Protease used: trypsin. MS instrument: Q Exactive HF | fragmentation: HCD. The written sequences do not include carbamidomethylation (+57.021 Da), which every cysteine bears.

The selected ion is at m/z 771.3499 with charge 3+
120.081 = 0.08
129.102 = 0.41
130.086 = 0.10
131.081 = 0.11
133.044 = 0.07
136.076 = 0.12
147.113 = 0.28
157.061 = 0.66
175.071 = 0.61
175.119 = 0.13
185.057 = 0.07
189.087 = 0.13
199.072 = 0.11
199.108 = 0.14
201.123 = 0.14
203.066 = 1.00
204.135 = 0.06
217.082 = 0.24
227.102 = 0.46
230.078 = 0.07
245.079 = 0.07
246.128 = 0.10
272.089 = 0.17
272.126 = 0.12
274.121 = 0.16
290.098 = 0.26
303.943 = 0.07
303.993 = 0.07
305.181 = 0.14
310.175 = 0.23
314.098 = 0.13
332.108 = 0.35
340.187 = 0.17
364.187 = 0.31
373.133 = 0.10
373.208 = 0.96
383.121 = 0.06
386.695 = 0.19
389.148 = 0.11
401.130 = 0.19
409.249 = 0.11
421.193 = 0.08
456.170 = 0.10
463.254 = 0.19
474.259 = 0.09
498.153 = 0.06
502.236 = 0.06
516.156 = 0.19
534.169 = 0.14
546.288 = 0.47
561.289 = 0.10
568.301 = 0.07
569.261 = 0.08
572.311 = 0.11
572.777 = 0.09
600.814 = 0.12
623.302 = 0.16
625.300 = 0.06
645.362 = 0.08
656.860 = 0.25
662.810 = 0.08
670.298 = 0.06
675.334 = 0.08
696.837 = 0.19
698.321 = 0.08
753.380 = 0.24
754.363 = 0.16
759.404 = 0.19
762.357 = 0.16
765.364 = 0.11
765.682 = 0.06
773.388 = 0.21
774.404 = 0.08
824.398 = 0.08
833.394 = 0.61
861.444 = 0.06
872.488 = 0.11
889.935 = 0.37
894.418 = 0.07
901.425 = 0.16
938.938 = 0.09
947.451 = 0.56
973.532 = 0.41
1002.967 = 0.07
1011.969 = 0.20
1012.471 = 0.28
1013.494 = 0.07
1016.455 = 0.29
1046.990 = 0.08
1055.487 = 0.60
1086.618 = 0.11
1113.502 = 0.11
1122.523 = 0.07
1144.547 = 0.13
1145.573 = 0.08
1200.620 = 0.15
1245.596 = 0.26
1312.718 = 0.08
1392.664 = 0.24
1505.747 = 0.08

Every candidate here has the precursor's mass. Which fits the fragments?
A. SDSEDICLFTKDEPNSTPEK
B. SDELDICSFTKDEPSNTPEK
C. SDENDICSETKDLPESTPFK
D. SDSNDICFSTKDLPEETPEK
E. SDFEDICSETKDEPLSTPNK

Answer: A

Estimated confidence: 99%
Annotated peaks: [(203.07, "b2"), (373.21, "y3"), (175.07, "a2"), (833.39, "y14++"), (1055.49, "y18++"), (947.45, "y16++"), (227.10, "internal EP"), (129.10, "y1-H2O"), (889.94, "y15++"), (332.11, "internal DSE"), (1016.46, "y9"), (1012.47, "y17++ iso1"), (147.11, "y1"), (290.10, "b3"), (1245.60, "y11"), (1392.66, "y12"), (753.38, "y13++"), (217.08, "internal SE"), (1011.97, "y17++"), (696.84, "y12++"), (386.70, "y7++"), (516.16, "b5-H2O"), (401.13, "b4-H2O"), (272.09, "b3-H2O"), (274.12, "internal IC"), (901.43, "y8"), (623.30, "y11++"), (534.17, "b5"), (199.11, "internal TP"), (314.10, "internal DSE-H2O"), (189.09, "internal ST"), (1144.55, "y10"), (199.07, "internal SE-H2O"), (389.15, "internal DIC"), (130.09, "y1-NH3"), (246.13, "internal IC-CO"), (561.29, "y5"), (572.78, "y10++"), (474.26, "y4"), (938.94, "y16-NH3++"), (1505.75, "y13"), (421.19, "internal CLF"), (675.33, "y6"), (120.08, "imm(F)"), (245.08, "internal ED"), (185.06, "b2-H2O"), (1002.97, "y17-H2O++"), (133.04, "imm(C(cam))"), (502.24, "internal DICL")]
Looks chimeric with: NDPEITINVPQSSK [z=2] - b2 230.08, b4 456.17, y5 546.29, y7 759.40, y8 872.49, y9 973.53, y10 1086.62, y12 1312.72